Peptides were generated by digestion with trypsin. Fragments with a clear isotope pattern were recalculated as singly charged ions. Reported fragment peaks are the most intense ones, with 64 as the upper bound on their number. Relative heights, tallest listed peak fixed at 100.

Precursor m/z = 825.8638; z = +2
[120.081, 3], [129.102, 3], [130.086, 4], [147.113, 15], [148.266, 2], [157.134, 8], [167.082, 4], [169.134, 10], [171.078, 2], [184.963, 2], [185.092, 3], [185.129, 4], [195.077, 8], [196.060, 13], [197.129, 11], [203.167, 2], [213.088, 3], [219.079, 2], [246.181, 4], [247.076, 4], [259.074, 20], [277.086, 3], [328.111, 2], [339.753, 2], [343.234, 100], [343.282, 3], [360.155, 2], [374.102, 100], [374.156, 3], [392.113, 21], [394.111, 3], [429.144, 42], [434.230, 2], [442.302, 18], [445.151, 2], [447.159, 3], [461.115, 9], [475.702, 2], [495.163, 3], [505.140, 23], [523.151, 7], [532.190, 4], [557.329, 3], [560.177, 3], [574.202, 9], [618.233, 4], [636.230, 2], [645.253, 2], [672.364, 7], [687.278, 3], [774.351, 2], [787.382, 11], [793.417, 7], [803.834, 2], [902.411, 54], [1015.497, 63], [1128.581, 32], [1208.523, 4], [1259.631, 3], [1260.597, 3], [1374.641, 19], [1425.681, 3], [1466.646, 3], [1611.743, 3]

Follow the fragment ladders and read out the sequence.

Given a precursor m/z of 825.8638 and a charge of 2+, the neutral mass equals 1649.713 Da.

y ladder, starting at 19.018 for water plus a proton, read from the C-terminus:
y1 147.113: +128.095 = K
y2 246.181: +99.068 = V
y3 343.234: +97.053 = P
y4 442.302: +99.068 = V
y5 557.329: +115.027 = D
y6 672.364: +115.035 = D
y7 787.382: +115.018 = D
y8 902.411: +115.029 = D
y9 1015.497: +113.086 = L/I
y10 1128.581: +113.084 = L/I
y11 1259.631: +131.050 = M
y12 1374.641: +115.010 = D
From the last y ion to the whole peptide (MH+): 276.08 = a gap that fits E + M(+15.99) (order open)

Take a proton (1.007) as the start and read the b series from the N-terminus:
b2 277.086: +276.079 = a gap that fits E + M(+15.99) (order open)
b3 392.113: +115.027 = D
b4 523.151: +131.038 = M
b5 636.230: +113.079 = L/I

The steps fix {276.079}DMLLDDDDVPVK, where a mass stands for residues that they leave open. Any L could be I.

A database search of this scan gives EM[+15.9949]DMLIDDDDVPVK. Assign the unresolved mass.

276.079 Da is EM[+15.9949], whose residues add up to 276.078.
Total: 1649.716 Da calculated, 1649.713 Da from the precursor.

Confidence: 0.99
Fragment annotation: 129.102 [y1-H2O+] | 130.086 [y1-NH3+] | 147.113 [y1+] | 169.134 [internal-VP-CO] | 197.129 [internal-VP] | 213.088 [b2-CH4SO+] | 219.079 [internal-DM-CO] | 246.181 [y2+] | 247.076 [internal-DM] | 259.074 [b2-H2O+] | 277.086 [b2+] | 343.234 [y3+] | 374.102 [b3-H2O+] | 392.113 [b3+] | 394.111 [internal-M[+15.9949]DM] | 442.302 [y4+] | 461.115 [internal-DDDD] | 505.140 [b4-H2O+] | 523.151 [b4+] | 557.329 [y5+] | 618.233 [b5-H2O+] | 636.230 [b5+] | 672.364 [y6+] | 787.382 [y7+] | 902.411 [y8+] | 1015.497 [y9+] | 1128.581 [y10+] | 1259.631 [y11+] | 1374.641 [y12+]